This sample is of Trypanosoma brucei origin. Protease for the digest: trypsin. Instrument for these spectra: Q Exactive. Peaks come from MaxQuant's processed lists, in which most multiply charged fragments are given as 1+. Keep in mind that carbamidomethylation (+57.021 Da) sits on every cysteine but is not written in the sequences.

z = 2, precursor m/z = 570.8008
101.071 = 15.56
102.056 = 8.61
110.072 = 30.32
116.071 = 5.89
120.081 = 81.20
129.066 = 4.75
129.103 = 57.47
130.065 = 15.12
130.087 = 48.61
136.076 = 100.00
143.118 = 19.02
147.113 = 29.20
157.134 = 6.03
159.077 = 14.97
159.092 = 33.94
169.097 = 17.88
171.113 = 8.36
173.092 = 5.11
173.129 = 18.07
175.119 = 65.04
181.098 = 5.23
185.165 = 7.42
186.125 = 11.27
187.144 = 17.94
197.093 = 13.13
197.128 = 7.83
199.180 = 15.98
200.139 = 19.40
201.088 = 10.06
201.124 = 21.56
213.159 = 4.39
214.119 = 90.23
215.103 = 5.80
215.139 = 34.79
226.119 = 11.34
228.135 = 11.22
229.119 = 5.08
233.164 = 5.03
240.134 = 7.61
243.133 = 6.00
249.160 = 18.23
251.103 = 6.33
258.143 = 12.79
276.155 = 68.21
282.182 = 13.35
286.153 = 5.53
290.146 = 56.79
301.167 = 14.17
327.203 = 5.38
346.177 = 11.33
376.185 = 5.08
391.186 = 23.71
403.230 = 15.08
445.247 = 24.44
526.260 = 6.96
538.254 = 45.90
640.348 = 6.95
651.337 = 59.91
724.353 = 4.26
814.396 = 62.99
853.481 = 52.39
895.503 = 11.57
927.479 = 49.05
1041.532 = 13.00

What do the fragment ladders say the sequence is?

Neutral precursor mass: 1139.587 Da, from m/z 570.8008 at charge 2+.

y ions in order from the C-terminus, measured from water plus a proton (19.018):
y1 147.113: +128.095 = K
y2 276.155: +129.042 = E
y3 391.186: +115.031 = D
y4 538.254: +147.068 = F
y5 651.337: +113.083 = L/I
y6 814.396: +163.059 = Y
y7 927.479: +113.083 = L/I
y8 1041.532: +114.053 = N
Taking the last y ion from MH+ leaves 99.06 = V

With a proton (1.007) as the starting point, the b ladder from the N-terminus reads:
b2 214.119: +213.112 = a gap that fits G + R, or N + V (order open)
b3 327.203: +113.084 = L/I

The peptide in the match is VNLYLFDEK, at 1139.586 Da by calculation. These steps cannot tell L from I.

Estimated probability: 99%
Labelled peaks: imm E at 102.056, imm F at 120.081, y1-18 at 129.103, y1-17 at 130.087, imm Y at 136.076, y1 at 147.113, a2 at 186.125, b2-17 at 197.093, internal-NL-28 at 200.139, b2 at 214.119, internal-NL at 228.135, y2-18 at 258.143, y2 at 276.155, b3 at 327.203, internal-LFD at 376.185, y3 at 391.186, y4 at 538.254, y5 at 651.337, y6 at 814.396, y7 at 927.479, y8 at 1041.532